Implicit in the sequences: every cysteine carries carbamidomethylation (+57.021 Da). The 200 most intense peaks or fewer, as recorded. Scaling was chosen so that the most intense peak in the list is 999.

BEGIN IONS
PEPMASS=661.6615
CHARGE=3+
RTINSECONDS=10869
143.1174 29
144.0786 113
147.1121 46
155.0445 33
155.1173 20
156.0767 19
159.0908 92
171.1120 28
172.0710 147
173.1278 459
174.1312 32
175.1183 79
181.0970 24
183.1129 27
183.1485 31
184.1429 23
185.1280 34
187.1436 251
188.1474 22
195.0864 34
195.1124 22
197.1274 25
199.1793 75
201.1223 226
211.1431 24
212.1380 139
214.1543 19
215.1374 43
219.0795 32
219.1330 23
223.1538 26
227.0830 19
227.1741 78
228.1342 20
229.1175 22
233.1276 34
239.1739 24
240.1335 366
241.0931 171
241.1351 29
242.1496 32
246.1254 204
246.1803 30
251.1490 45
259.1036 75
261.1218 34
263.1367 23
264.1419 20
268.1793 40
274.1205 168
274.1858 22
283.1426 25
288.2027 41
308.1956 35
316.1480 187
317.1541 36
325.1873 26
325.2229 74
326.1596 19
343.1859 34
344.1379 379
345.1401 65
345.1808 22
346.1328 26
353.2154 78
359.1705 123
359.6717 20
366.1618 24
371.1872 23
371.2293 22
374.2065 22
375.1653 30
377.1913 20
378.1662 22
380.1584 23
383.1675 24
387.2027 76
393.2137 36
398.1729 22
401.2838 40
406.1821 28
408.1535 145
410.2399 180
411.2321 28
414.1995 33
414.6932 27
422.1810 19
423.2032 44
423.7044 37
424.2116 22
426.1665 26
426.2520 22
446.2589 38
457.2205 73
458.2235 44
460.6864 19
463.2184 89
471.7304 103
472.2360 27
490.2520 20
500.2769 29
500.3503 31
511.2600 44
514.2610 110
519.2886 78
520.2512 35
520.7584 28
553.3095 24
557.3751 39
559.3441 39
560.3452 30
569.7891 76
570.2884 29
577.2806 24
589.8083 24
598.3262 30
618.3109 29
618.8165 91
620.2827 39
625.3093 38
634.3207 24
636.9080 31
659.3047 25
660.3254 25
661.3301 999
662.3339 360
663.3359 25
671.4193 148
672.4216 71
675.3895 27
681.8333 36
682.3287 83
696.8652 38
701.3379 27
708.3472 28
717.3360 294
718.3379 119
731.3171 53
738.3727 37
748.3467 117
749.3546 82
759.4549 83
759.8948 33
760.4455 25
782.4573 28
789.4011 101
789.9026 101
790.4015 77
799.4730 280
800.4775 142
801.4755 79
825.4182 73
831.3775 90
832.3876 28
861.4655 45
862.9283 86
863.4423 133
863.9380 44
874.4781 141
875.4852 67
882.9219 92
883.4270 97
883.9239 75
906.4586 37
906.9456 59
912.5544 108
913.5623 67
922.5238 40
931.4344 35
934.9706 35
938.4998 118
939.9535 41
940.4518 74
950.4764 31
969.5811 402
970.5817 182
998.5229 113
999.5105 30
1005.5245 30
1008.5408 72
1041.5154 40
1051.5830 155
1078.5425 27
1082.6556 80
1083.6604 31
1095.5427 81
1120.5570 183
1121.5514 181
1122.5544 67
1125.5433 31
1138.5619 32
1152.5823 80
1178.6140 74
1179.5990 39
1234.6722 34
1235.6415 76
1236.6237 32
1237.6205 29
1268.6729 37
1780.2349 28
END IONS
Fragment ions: 344.1379 -> y3; 457.2205 -> y4; 229.1175 -> y4^2; 620.2827 -> y5; 717.3360 -> y6; 359.1705 -> y6^2; 831.3775 -> y7; 1041.5154 -> y9; 1138.5619 -> y10; 569.7891 -> y10^2; 618.3109 -> y11^2; 789.4011 -> y13^2; 862.9283 -> y14^2; 906.4586 -> y15^2; 934.9706 -> y16^2; 172.0710 -> b2; 259.1036 -> b3; 748.3467 -> b6; 423.2032 -> b7^2; 471.7304 -> b8^2; 520.2512 -> b9^2; 1152.5823 -> b10; 155.0445 -> b2-17; 241.0931 -> b3-18; 731.3171 -> b6-17; 366.1618 -> b6-17^2; 414.1995 -> b7-18^2; 414.6932 -> b7-17^2; 463.2184 -> b8-17^2; 511.2600 -> b9-18^2; 625.3093 -> b11-17^2; 144.0786 -> a2; 308.1956 -> int(PPL); 325.1873 -> int(PLN); 374.2065 -> int(PYL); 375.1653 -> int(NPY); 490.2520 -> int(FWR); 519.2886 -> int(PPPLN); 159.0908 -> immonium W; 345.1401 -> y3 iso1; 359.6717 -> y6^2 iso1; 423.7044 -> b7^2 iso1; 458.2235 -> y4 iso1; 472.2360 -> b8^2 iso1; 570.2884 -> y10^2 iso1; 718.3379 -> y6 iso1; 749.3546 -> b6 iso1; 789.9026 -> y13^2 iso1; 790.4015 -> y13^2 iso2; 832.3876 -> y7 iso1
Rank 1: NGSFWRPPPLNPYLHGM [0.99]
Mods: none
Elemental formula: C93H131N25O22S
Calculated monoisotopic mass: 1981.9621 Da
Mass error: +0.3 ppm
Share of listed intensity explained: 25%
Bonds covered: 13 of 16
Source protein: U2 snRNP-associated SURP motif-containing protein (U2SURP, O15042)
Residues: 499-515
Protein's organism: Homo sapiens
Order taken from the database: W5-R6, H15-M17

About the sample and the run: Origin (species): Homo sapiens. Sample conditions: strain: K562; treatment: none (nuclear proteome); extract: nuclear extract, FASP digest; method: label-free, UPS2 spike-in. Fragmentation technique: HCD.